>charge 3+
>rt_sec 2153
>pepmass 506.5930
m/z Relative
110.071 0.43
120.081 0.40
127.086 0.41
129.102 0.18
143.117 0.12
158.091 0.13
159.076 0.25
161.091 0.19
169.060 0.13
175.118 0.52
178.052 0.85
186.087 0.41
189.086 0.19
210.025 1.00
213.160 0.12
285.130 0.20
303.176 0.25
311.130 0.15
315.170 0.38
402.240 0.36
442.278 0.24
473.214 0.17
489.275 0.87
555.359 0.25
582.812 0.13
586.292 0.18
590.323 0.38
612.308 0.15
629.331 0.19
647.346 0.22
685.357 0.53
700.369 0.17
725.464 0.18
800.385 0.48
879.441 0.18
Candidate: STFHLVDAGTSVQR
Confidence in the match: very high, 99%
Modified residues: none | Calculated mass: 1516.7634 Da | Intensity explained: 61% | Bond coverage: 11 of 13 | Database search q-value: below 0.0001 | Source protein: Condensation domain-containing protein involved in non-ribosomal peptide synthesis (RAM_31965, A0A9R0P1Z3) | Residues: 95-108 | Protein's organism: Amycolatopsis mediterranei | Neutral mass: 1516.757 Da
Peak identities: imm H at 110.07; imm F at 120.08; y1-NH3 at 158.09; internal-GT at 159.08; a2 at 161.09; y1 at 175.12; b2 at 189.09; internal-LV at 213.16; internal-FH at 285.13; y2 at 303.18; y6-H2O^2 at 315.17; y3 at 402.24; b4 at 473.21; y4 at 489.28; y11-H2O^2 at 582.81; b5 at 586.29; y5 at 590.32; y6-H2O at 629.33; y6 at 647.35; b6 at 685.36; y7-H2O at 700.37; b7 at 800.39

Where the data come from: In terms of species, the sample is from Amycolatopsis mediterranei S699. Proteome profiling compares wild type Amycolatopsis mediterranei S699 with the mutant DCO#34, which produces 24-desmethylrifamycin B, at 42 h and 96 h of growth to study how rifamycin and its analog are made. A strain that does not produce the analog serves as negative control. Recorded for this sample: material: cells. The peptides result from digestion with trypsin. Analysis was carried out on Q Exactive.